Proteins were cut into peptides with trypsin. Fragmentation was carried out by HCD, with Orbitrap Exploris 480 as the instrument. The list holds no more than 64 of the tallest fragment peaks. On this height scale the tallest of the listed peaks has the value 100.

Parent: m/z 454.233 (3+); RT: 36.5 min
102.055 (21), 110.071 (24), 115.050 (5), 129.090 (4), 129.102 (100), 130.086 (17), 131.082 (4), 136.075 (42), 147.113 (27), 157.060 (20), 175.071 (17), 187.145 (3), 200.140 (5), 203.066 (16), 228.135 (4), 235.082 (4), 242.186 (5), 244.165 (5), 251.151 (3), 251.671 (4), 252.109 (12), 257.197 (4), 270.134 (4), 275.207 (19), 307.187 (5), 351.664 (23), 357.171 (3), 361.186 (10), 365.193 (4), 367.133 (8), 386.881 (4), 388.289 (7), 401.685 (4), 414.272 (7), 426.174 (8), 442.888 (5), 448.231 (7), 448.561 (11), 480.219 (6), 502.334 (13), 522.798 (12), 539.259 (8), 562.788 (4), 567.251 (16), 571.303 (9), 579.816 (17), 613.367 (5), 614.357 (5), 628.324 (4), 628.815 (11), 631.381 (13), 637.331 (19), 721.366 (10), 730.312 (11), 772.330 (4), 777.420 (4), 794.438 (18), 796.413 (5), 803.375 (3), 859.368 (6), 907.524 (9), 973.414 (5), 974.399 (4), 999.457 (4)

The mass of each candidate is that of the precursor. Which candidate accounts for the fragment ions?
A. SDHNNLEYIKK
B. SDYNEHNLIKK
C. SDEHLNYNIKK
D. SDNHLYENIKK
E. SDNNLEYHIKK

The answer is D, SDNHLYENIKK. Matched b and y ions stand at 8 for A, 7 for B, 10 for C, 16 for D and 8 for E.

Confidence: confident
Fragment assignments:
- immonium E, 102.055
- immonium H, 110.071
- y1-H2O, 129.102
- y1-NH3, 130.086
- immonium Y, 136.075
- y1, 147.113
- a2, 175.071
- NI-CO internal, 200.140
- b2, 203.066
- NI internal, 228.135
- IK internal, 242.186
- HL internal, 251.151
- y4^2+, 251.671
- NH internal, 252.109
- y2-H2O, 257.197
- y2, 275.207
- y5-H2O^2+, 307.187
- NHL internal, 365.193
- DNH internal, 367.133
- y9^3+, 386.881
- y3, 388.289
- prec-H2O^3+, 448.231
- prec-NH3^3+, 448.561
- DNHL internal, 480.219
- y4, 502.334
- y8^2+, 522.798
- a5, 539.259
- b5, 567.251
- y9-NH3^2+, 571.303
- y9^2+, 579.816
- y5-H2O, 613.367
- y5-NH3, 614.357
- y10-H2O^2+, 628.324
- y10-NH3^2+, 628.815
- y5, 631.381
- y10^2+, 637.331
- b6, 730.312
- y6-NH3, 777.420
- y6, 794.438
- b7, 859.368
- y7, 907.524
- b8, 973.414